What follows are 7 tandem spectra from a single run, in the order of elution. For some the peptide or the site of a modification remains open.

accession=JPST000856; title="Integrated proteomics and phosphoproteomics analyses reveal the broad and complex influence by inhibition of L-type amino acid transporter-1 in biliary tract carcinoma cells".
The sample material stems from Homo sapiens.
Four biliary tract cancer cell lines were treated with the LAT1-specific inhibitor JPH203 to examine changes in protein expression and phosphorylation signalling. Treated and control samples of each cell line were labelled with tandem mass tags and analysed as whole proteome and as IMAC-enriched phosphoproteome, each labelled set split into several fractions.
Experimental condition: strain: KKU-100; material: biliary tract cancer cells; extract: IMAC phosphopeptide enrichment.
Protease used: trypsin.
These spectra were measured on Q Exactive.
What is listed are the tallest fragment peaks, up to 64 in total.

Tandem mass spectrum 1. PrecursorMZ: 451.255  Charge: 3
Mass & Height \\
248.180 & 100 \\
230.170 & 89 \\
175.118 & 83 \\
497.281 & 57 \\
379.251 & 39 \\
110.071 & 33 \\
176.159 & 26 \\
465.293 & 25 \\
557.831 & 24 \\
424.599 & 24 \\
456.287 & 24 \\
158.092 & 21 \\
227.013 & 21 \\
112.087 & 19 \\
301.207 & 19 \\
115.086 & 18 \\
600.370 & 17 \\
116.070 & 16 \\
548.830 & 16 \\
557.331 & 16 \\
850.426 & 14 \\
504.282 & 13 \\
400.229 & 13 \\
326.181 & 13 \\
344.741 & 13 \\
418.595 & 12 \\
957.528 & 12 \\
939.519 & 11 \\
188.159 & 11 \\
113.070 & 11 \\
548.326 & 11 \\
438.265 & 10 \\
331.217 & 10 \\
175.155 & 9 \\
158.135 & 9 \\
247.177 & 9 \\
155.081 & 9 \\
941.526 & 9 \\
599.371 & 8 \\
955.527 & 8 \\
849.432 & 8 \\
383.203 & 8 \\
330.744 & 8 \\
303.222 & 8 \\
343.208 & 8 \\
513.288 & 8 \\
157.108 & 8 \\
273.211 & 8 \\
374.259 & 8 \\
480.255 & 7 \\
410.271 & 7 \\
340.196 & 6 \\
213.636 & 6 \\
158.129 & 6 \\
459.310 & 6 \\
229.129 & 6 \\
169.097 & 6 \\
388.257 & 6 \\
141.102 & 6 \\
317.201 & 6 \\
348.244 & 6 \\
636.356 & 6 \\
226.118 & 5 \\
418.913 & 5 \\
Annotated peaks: 175.118 y1 | 343.208 y3 | 400.229 y4 | 497.281 y5 | 331.217 b1 | 344.741 b2^2 | 157.108 y1-H2O | 158.092 y1-NH3 | 229.129 y2-NH3 | 326.181 y3-NH3 | 383.203 y4-NH3 | 480.255 y5-NH3 | 379.251 b3-H3PO4^2 | 456.287 b5-H3PO4^2 | 303.222 a1 | 418.595 p-H3PO4^3 | 226.118 int GPA | 112.087 imm. R-NH3 | 230.170 tag ion
Ranking: {"(+229.16)-TK(+229.16)S(+79.97)PGPAR": "99%"}
Backbone bonds with an ion: 6 of 7; Protein: Rho GTPase-activating protein SYDE1 (SYDE1, Q6ZW31); Location: 157-164; Residues whose order the peaks leave open: P6-A7

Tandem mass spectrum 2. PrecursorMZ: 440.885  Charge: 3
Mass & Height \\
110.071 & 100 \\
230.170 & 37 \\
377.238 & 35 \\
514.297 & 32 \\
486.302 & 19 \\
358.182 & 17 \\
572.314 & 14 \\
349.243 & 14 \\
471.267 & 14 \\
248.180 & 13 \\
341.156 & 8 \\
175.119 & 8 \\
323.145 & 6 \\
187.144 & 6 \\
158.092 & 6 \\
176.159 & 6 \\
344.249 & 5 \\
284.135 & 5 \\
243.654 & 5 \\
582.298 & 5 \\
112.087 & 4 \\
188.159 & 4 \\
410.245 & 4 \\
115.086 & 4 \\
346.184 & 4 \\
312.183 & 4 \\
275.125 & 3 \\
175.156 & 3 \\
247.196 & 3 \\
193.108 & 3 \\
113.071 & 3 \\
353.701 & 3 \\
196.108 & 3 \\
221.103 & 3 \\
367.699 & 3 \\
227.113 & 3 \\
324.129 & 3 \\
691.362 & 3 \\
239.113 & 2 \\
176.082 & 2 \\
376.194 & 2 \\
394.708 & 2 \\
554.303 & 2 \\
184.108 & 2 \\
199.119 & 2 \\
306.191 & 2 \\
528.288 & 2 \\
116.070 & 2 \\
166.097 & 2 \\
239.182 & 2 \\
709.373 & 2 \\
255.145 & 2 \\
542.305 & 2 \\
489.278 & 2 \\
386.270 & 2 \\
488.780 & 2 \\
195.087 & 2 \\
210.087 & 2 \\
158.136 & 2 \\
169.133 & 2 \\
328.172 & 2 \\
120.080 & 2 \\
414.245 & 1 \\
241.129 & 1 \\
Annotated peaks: 175.119 y1 | 376.194 y4 | 489.278 y5 | 377.238 b1 | 514.297 b2 | 158.092 y1-NH3 | 358.182 y4-H2O | 471.267 y5-H2O | 572.314 y6-H3PO4 | 709.373 y7-H3PO4 | 367.699 b4-H3PO4^2 | 349.243 a1 | 486.302 a2 | 275.125 int HH | 110.071 imm. H | 112.087 imm. R-NH3 | 120.080 imm. F | 230.170 tag ion
Ranking: {"(+229.16)-FHHT(+79.97)IGGSR": "70%", "(+229.16)-FHHTIGGS(+79.97)R": "25%"}
Protein: Large ribosomal subunit protein eL15 (RPL15, P61313); Location: 180-188

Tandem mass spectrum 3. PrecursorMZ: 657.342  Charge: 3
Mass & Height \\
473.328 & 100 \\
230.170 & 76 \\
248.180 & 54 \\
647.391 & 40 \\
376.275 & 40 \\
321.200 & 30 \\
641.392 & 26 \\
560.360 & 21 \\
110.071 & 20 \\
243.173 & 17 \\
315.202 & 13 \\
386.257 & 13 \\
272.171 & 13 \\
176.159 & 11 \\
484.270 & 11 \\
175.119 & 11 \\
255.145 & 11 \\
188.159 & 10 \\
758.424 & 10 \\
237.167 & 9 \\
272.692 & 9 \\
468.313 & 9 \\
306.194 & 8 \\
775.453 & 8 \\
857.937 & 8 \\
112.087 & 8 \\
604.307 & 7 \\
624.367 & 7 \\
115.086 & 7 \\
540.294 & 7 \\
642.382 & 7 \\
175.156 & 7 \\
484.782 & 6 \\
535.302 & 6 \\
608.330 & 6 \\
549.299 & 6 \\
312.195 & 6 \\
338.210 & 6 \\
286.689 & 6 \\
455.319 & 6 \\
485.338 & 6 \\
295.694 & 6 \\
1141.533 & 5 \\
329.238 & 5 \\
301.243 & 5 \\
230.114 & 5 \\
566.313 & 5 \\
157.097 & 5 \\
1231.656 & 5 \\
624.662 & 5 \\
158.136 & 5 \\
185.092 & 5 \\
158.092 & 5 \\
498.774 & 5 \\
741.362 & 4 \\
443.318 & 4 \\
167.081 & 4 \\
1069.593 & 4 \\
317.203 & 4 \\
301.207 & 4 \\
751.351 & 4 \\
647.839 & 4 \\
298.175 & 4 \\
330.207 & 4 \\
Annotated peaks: 376.275 y1 | 473.328 y2 | 237.167 y2^2 | 560.360 y3 | 647.391 y4 | 775.453 y5 | 1231.656 y10 | 329.238 b1 | 485.338 b2 | 243.173 b2^2 | 286.689 b3^2 | 455.319 y2-H2O | 272.171 y3-NH3^2 | 758.424 y5-NH3 | 468.313 b2-NH3 | 641.392 b4-H3PO4 | 321.200 b4-H3PO4^2 | 498.774 b8-H3PO4^2 | 549.299 b9-H3PO4^2 | 301.243 a1 | 157.097 int PS-CO | 167.081 int PS-H2O | 185.092 int PS | 230.114 int TQ | 112.087 imm. R-NH3 | 230.170 tag ion
Ranking: {"(+229.16)-VRSS(+79.97)PSGNTQSSPK(+229.16)": "95%"}
Backbone bonds with an ion: 9 of 13; Protein: B-cell CLL/lymphoma 9 protein (BCL9, O00512); Location: 8-21; Residues whose order the peaks leave open: P5-T9

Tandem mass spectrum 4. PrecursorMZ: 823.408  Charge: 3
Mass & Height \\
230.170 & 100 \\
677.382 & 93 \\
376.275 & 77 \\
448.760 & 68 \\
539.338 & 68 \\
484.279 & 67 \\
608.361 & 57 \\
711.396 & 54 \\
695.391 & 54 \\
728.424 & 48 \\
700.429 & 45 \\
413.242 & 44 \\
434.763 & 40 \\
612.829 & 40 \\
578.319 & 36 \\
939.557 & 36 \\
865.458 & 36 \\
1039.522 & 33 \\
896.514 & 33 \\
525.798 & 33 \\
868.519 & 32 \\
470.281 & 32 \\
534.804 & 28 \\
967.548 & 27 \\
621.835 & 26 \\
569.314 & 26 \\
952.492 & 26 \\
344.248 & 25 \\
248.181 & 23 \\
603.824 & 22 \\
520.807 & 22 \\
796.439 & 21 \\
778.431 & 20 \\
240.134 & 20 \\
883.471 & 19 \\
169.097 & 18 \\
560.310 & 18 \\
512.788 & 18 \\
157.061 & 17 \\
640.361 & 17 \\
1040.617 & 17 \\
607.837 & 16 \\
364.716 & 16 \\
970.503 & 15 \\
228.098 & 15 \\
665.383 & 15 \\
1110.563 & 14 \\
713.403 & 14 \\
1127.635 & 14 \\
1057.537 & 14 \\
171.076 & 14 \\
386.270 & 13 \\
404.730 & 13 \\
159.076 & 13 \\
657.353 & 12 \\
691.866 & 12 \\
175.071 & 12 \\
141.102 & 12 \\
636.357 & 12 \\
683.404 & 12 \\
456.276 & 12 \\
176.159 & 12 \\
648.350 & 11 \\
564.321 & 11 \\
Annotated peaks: 376.275 y1 | 539.338 y2 | 386.270 b1 | 728.424 b5 | 364.716 b5^2 | 413.242 b6^2 | 896.514 b7 | 448.760 b7^2 | 967.548 b8 | 484.279 b8^2 | 534.804 b9^2 | 578.319 b10^2 | 621.835 b11^2 | 657.353 b12^2 | 608.361 y3-H3PO4 | 695.391 y4-H3PO4 | 796.439 y5-H3PO4 | 883.471 y6-H3PO4 | 970.503 y7-H3PO4 | 1057.537 y8-H3PO4 | 456.276 b2-NH3 | 640.361 b4-NH3 | 711.396 b5-NH3 | 404.730 b6-NH3^2 | 525.798 b9-H2O^2 | 569.314 b10-H2O^2 | 612.829 b11-H2O^2 | 648.350 b12-H2O^2 | 691.866 b13-H2O^2 | 700.429 a5 | 868.519 a7 | 939.557 a8 | 141.102 int AP-CO | 157.061 int SS-H2O | 159.076 int SA | 169.097 int AP | 175.071 int SS | 240.134 int APA | 230.170 tag ion
Ranking: {"(+229.16)-RSPSAPAATSSASSSTSS(+79.97)YK(+229.16)": "85%", "(+229.16)-RSPSAPAATSSASSST(+79.97)SSYK(+229.16)": "5%"}
Backbone bonds with an ion: 11 of 19; Protein: Leucine-rich repeat-containing protein 41 (LRRC41, Q15345); Location: 356-375; Residues whose order the peaks leave open: S2-A5, S13-S18

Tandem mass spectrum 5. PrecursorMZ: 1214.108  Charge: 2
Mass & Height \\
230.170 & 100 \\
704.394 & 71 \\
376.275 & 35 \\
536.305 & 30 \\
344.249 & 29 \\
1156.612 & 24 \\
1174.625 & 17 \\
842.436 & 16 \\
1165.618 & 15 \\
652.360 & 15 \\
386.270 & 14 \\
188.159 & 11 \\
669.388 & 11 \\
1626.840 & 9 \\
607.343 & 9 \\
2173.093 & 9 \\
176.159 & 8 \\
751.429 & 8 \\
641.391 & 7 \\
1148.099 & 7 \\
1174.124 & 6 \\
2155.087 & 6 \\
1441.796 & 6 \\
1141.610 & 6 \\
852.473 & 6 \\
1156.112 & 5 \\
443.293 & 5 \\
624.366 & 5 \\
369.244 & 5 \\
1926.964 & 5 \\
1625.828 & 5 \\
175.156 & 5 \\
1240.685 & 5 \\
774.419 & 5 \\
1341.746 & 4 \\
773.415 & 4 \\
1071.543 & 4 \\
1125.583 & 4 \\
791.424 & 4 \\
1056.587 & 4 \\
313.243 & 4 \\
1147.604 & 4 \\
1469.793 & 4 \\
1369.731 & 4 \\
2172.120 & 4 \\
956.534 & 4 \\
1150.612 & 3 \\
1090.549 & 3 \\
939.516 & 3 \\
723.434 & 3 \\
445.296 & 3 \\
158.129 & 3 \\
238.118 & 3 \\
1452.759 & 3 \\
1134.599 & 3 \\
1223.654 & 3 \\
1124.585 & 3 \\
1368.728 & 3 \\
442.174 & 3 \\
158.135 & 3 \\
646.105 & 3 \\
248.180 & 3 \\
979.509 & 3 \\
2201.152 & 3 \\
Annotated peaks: 376.275 y1 | 536.305 y2 | 607.343 y3 | 704.394 y4 | 386.270 b1 | 443.293 b2 | 669.388 b4 | 956.534 b7 | 1141.610 b9 | 1240.685 b10 | 1469.793 b12 | 773.415 y5-H3PO4 | 652.360 b4-NH3 | 751.429 b5-NH3 | 852.473 b6-NH3 | 939.516 b7-NH3 | 1124.585 b9-NH3 | 1223.654 b10-NH3 | 1452.759 b12-NH3 | 1625.828 b14-H3PO4 | 641.391 a4 | 1441.796 a12 | 230.170 tag ion | 1125.583 b9-NH3 13C | 1626.840 b14-H3PO4 13C
Ranking: {"(+229.16)-RGPEVTSQGVQTSS(+79.97)PAC(+57.02)K(+229.16)": "60%", "(+229.16)-RGPEVTSQGVQTS(+79.97)SPAC(+57.02)K(+229.16)": "40%"}
Protein: Ataxin-2 (ATXN2, Q99700); Location: 876-893

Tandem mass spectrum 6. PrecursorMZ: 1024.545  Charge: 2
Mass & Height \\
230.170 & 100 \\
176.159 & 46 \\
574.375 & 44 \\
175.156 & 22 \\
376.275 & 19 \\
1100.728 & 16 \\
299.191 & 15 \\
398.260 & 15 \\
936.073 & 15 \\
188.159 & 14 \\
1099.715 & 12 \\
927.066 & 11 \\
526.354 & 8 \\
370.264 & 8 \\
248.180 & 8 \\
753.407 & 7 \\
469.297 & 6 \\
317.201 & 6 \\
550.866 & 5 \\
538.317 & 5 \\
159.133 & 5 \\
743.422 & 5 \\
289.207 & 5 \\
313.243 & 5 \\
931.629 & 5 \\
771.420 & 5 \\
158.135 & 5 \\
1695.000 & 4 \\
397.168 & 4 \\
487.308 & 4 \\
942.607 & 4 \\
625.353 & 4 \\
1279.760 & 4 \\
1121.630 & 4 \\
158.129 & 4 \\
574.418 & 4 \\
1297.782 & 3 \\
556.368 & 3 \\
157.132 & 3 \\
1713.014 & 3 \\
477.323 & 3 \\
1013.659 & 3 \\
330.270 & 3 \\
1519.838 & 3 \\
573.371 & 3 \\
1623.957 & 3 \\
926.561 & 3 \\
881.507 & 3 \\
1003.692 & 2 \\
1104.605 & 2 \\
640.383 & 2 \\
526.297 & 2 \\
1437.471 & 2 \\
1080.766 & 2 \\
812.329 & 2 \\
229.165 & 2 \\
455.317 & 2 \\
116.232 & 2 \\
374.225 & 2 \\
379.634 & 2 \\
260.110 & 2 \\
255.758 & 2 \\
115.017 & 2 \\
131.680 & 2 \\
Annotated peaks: 376.275 y1 | 477.323 y2 | 574.375 y3 | 931.629 y4 | 1099.715 y6 | 397.168 b1 | 556.368 y3-H2O | 1297.782 y8-NH3 | 398.260 b2-H3PO4 | 469.297 b3-H3PO4 | 526.354 int PAK(+229.16) | 230.170 tag ion | 1100.728 y6 13C
Ranking: {"(+229.16)-S(+79.97)VAS(+79.97)SQPAK(+229.16)PTK(+229.16)": "70%", "(+229.16)-S(+79.97)VASS(+79.97)QPAK(+229.16)PTK(+229.16)": "25%"}
Protein: Tight junction protein 1 (TJP1, Q07157); Location: 175-186

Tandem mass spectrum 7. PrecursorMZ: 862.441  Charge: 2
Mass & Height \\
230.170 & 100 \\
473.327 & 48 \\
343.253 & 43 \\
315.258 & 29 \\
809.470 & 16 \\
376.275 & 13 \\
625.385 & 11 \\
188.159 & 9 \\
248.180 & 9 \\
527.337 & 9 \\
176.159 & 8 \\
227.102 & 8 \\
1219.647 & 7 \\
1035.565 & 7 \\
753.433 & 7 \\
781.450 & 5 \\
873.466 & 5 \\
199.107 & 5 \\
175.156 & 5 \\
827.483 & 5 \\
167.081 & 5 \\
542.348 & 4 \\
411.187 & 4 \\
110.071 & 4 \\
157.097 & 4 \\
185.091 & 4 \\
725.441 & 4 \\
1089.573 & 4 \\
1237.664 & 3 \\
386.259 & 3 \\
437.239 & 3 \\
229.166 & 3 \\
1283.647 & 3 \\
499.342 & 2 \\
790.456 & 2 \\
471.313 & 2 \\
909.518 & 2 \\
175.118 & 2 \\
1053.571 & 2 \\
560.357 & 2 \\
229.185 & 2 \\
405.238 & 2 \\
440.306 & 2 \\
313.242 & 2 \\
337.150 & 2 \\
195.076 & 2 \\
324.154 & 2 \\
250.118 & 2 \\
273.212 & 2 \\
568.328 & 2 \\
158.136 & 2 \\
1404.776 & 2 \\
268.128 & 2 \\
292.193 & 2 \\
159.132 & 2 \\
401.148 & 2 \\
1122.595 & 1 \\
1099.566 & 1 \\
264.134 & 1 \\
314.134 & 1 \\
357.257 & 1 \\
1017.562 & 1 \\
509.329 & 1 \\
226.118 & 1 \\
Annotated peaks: 376.275 y1 | 473.327 y2 | 560.357 y3 | 343.253 b1 | 440.306 b2 | 527.337 b3 | 753.433 b5 | 542.348 y3-H2O | 873.466 y6-H3PO4 | 437.239 y6-H3PO4^2 | 1099.566 y8-H3PO4 | 1283.647 y10-H3PO4 | 509.329 b3-H2O | 315.258 a1 | 499.342 a3 | 725.441 a5 | 314.134 int SPE | 324.154 int PEP | 411.187 int PSPE | 230.170 tag ion
Ranking: {"(+229.16)-LPSPEPS(+79.97)M(+15.99)SPK(+229.16)": "75%", "(+229.16)-LPSPEPSM(+15.99)S(+79.97)PK(+229.16)": "20%"}
Protein: Centriolar coiled-coil protein of 110 kDa (CCP110, O43303); Location: 364-374